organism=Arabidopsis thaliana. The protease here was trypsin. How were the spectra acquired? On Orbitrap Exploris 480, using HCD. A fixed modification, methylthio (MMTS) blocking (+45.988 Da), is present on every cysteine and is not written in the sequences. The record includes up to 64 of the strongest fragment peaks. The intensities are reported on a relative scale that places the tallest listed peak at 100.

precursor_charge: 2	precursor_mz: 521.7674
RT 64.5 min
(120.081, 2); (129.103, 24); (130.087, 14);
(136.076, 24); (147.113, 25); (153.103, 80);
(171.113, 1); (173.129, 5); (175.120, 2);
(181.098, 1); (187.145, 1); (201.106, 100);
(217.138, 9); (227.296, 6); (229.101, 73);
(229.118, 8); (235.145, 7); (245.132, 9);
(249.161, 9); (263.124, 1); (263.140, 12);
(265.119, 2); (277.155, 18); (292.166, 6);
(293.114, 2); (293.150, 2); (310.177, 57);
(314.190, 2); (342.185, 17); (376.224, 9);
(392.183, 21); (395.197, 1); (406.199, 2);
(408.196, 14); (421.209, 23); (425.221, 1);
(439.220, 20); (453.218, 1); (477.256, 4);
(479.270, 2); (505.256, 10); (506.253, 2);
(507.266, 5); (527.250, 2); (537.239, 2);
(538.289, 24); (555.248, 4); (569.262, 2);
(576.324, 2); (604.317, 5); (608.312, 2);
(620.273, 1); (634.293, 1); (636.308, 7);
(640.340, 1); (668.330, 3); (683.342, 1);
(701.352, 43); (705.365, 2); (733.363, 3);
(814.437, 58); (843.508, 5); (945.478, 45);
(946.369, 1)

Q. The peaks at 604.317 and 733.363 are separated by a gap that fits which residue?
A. The difference is 129.046, which corresponds to glutamate (E), residue mass 129.043.

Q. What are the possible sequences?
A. PMIYVEYK
How sure: very strong, 99%

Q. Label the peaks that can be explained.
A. 201.106 is a2; 229.101 is b2; 814.437 is y6; 310.177 is y2; 945.478 is y7; 701.352 is y5; 147.113 is y1; 136.076 is Y immonium; 129.103 is y1-H2O; 538.289 is y4; 421.209 is y3-H2O; 392.183 is int(YVE); 439.220 is y3; 277.155 is int(IY); 342.185 is b3; 130.087 is y1-NH3; 408.196 is int(MIY); 263.140 is int(YV); 376.224 is int(IYV); 249.161 is int(IY-CO); 245.132 is int(MI); 217.138 is int(MI-CO); 229.118 is int(VE); 235.145 is int(YV-CO); 292.166 is y2-H2O; 507.266 is int(MIYV); 604.317 is b5; 555.248 is int(YVEY); 733.363 is b6; 576.324 is a5; 265.119 is int(EY-CO); 293.114 is int(EY); 293.150 is y2-NH3; 705.365 is a6; 314.190 is a3; 683.342 is y5-H2O

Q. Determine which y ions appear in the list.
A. y1, y2, y3, y4, y5, y6 and y7.

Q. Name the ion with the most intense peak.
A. The peak at m/z 201.106 belongs to a2, i.e. the first 2 residues (PM), charge 1+, minus CO.

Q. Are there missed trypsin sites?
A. No site was missed.